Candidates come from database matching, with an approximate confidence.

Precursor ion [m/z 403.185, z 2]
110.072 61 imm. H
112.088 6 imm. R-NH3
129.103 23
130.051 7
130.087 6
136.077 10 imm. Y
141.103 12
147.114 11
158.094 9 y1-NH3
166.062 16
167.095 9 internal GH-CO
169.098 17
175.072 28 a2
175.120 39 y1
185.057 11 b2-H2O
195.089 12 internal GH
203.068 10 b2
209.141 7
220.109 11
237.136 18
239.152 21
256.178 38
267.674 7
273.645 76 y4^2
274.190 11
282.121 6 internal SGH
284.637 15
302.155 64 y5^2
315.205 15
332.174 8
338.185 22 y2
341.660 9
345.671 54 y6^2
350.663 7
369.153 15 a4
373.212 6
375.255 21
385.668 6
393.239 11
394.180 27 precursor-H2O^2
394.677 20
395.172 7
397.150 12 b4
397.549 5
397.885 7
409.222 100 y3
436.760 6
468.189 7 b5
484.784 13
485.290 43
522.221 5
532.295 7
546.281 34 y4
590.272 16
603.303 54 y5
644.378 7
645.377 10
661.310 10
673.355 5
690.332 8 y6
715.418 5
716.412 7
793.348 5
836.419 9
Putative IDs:
* DSGHAYR | near certain, 99%
Molecular formula: C33H48N12O12
Theoretical neutral mass: 804.3515 Da
Share of listed intensity explained: 58%
Backbone bonds with an ion: 6 of 6
Protein match: Cysteine--tRNA ligase (cysS, A0A4P6HKR2)
Residues: 129-135
Termini: one end was not made by the enzyme
Stretches of unproven order: none

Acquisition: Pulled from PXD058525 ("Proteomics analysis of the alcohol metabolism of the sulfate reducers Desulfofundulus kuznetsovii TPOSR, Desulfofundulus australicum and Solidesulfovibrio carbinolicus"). Conditions of this sample: material: cells; genotype: wild type; treatment: electron donor: methanol; dose: 20 mM; medium: sulfate basal medium with cobalt and vitamin B12; time: mid-exponential phase. The digesting enzyme was trypsin. Mass spectrometer Orbitrap Exploris 480, fragmentation HCD.